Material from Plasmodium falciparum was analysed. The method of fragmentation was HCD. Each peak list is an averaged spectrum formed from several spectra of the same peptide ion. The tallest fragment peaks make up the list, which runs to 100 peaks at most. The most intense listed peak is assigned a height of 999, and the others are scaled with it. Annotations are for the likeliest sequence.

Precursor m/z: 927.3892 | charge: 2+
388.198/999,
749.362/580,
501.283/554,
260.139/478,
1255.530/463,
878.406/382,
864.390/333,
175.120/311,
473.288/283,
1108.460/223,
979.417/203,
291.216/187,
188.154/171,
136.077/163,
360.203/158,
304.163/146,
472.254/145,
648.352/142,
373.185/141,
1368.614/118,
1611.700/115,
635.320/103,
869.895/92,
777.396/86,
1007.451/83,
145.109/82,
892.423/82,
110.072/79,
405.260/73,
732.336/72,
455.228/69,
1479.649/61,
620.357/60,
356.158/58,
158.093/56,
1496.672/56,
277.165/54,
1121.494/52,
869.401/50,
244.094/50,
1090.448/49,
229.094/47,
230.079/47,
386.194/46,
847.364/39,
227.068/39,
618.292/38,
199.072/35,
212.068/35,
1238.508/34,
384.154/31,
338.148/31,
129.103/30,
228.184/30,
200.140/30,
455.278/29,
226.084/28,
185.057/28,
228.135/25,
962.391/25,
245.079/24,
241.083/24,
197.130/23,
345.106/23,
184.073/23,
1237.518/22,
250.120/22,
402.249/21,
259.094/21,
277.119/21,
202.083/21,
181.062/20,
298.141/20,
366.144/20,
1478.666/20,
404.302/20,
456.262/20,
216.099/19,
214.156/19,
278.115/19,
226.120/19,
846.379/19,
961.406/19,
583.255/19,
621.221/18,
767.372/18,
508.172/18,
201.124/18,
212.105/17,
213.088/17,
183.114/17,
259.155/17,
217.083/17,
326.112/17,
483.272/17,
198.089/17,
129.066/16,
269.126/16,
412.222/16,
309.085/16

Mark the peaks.
175.12	y1
304.16	y2
260.14	b1
388.20	b2
501.28	b3
648.35	b4
777.40	b5
892.42	b6
1007.45	b7
1121.49	b8
158.09	y1-NH3
373.19	y3-H3PO4
472.25	y4-H3PO4
635.32	y5-H3PO4
749.36	y6-H3PO4
864.39	y7-H3PO4
979.42	y8-H3PO4
1108.46	y9-H3PO4
1255.53	y10-H3PO4
1368.61	y11-H3PO4
1496.67	y12-H3PO4
483.27	b3-H2O
360.20	a2
473.29	a3
620.36	a4
878.41	precursor-H3PO4++
202.08	int. DN-CO
217.08	int. ED-CO
227.07	int. ED-H2O
230.08	int. DN
245.08	int. ED
250.12	int. NY-CO
277.12	int. FE
278.12	int. NY
345.11	int. DDN
508.17	int. DDNY
136.08	Imm-Y
145.11	tag ion

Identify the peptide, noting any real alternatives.
(itraq4)-DQIFEDDNYVS(ph)ER
Confidence in the match: near certain
Runners-up: none in contention

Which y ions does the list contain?
y1 and y2.

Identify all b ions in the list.
b1, b2, b3, b4, b5, b6, b7 and b8.

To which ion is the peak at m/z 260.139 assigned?
m/z 260.139 is labelled b1, which refers to the first residue (D), charge 1+.